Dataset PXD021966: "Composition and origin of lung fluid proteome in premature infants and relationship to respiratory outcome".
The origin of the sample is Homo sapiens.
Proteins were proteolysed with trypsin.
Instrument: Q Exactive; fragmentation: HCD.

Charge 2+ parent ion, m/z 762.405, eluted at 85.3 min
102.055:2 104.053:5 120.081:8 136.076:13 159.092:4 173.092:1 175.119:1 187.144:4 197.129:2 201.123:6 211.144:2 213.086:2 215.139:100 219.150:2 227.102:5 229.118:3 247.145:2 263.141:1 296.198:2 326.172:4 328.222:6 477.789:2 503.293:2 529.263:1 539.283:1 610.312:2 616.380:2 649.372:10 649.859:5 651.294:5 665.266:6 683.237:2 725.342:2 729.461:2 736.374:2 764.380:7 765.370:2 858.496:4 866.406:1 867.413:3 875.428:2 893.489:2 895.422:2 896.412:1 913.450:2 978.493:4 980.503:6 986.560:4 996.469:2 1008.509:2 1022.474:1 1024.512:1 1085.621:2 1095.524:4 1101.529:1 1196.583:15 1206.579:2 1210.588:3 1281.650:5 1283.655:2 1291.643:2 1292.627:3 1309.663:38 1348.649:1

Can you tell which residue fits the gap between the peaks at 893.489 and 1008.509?
A difference of 115.020 is observed; it matches aspartate (D), residue mass 115.027.

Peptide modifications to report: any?
No modification to report.

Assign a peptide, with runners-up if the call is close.
LTVTMPHIDGMLPV
Posterior probability: 0.98

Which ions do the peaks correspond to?
328.222 → y3+ +LPV
978.493 → y9+
1210.588 → y11+ +TM
215.139 → b2+ +LT
893.489 → b8+
1008.509 → b9+ +D
1196.583 → b11+ +GM
1309.663 → b12+ +L
197.129 → b2-H2O+
296.198 → b3-H2O+
1291.643 → b12-H2O+
187.144 → a2+
201.123 → int(TV)
211.144 → int(LP)
229.118 → int(ID)
651.294 → int(PHIDGM)
104.053 → Imm-M

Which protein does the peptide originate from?
FRAS1-related extracellular matrix protein 2 (FREM2, Q5SZK8), residues 2542 to 2555.

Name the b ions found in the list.
b2, b8, b9, b11 and b12.